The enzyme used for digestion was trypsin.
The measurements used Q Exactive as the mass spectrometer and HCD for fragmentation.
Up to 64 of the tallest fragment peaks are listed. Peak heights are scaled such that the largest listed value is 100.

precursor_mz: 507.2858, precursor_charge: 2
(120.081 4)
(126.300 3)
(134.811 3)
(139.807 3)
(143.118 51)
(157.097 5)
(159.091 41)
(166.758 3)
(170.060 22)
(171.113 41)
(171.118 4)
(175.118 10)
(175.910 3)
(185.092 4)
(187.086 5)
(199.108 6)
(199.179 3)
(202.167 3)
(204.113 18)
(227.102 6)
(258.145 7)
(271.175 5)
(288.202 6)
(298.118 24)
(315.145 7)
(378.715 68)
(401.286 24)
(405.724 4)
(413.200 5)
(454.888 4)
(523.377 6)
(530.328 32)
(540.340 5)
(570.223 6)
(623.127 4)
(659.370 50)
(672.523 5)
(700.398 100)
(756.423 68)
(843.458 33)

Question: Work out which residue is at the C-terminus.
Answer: Arginine, i.e. R.

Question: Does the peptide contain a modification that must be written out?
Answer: No modifications to list.

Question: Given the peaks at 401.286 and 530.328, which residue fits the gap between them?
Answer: Gap of 129.042 observed, consistent with residue mass 129.043 for glutamate (E).

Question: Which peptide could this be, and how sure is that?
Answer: GLSPEELLR
Probability correct: 99%

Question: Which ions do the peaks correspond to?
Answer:
- a2, 143.118
- int SP-CO, 157.097
- b2, 171.113
- y1, 175.118
- int SP, 185.092
- int PE-CO, 199.108
- int PE, 227.102
- b3, 258.145
- y2-NH3, 271.175
- y2, 288.202
- y6 2+, 378.715
- y3, 401.286
- y4, 530.328
- y5, 659.370
- y6, 756.423
- y7, 843.458

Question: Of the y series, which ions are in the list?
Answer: y1, y2, y3, y4, y5, y6 and y7.

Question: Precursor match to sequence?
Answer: Calculated m/z 507.2849 implies an error of +1.7 ppm.

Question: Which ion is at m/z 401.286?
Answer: m/z 401.286 is labelled y3, which refers to the last 3 residues (LLR), charge 1+.

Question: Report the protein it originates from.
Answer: Uncharacterized protein (THSYN_25045, A0A2K8UEF9), residues 160 to 168.